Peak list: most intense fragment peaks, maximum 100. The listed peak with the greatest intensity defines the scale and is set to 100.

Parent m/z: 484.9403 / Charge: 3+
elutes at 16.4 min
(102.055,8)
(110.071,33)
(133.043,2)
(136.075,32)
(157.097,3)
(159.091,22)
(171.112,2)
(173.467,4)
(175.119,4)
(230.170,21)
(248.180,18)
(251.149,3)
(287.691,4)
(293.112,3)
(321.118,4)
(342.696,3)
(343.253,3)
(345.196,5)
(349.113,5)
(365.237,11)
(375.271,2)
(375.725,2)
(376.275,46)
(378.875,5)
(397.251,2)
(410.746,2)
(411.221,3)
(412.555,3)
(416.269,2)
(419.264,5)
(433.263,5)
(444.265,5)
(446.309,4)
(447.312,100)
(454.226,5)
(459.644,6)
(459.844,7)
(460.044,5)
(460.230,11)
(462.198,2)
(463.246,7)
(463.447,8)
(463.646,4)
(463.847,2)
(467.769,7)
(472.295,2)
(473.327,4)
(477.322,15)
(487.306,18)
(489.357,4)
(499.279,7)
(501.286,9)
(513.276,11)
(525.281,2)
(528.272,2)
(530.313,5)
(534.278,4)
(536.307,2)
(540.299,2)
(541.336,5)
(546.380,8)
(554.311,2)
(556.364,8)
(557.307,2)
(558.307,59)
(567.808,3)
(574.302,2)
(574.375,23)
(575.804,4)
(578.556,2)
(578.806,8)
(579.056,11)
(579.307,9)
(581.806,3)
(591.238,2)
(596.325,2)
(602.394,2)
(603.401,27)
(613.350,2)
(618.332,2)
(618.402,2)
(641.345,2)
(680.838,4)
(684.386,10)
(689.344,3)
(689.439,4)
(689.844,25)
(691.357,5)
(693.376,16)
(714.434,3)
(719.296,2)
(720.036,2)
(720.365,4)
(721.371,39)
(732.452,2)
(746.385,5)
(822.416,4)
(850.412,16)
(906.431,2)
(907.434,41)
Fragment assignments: 102.055 [Imm-E] | 136.075 [Imm-Y] | 157.097 [int(VG)] | 171.112 [int(VA)] | 230.170 [cleaved tag] | 293.112 [int(YE)] | 345.196 [b1] | 376.275 [y1] | 416.269 [a2] | 444.265 [b2] | 447.312 [y2] | 501.286 [b3] | 530.313 [a4] | 540.299 [b4-18] | 546.380 [y3] | 558.307 [b4] | 603.401 [y4] | 693.376 [a5] | 714.434 [y5-18] | 721.371 [b5] | 822.416 [a6] | 850.412 [b6] | 907.434 [b7]
Peptide: (tmt)-DVGGYEGVAK(tmt)
Confidence: 0.99
Close rivals: -
PTMs: a TMT 6/10/11-plex tag on the N-terminus and a TMT 6/10/11-plex tag on K10 | Calculated monoisotopic mass: 1451.8026 Da | Error: -2.4 ppm | Explained intensity: 50% | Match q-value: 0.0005 | Taxon: Chaetomium thermophilum | Precursor neutral mass: 1451.799 Da | Residues the ladder does not order: none

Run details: This sample is of Thermochaetoides thermophila origin. Sample conditions: strain: CGMCC 3.17990; material: mycelium; medium: CCM medium; time: 3 days growth; temperature: 30, 50 and 55 °C mixed in one TMT set; fraction: 11. Enzymatic digestion was performed using trypsin. These are HCD spectra acquired on Q Exactive Plus.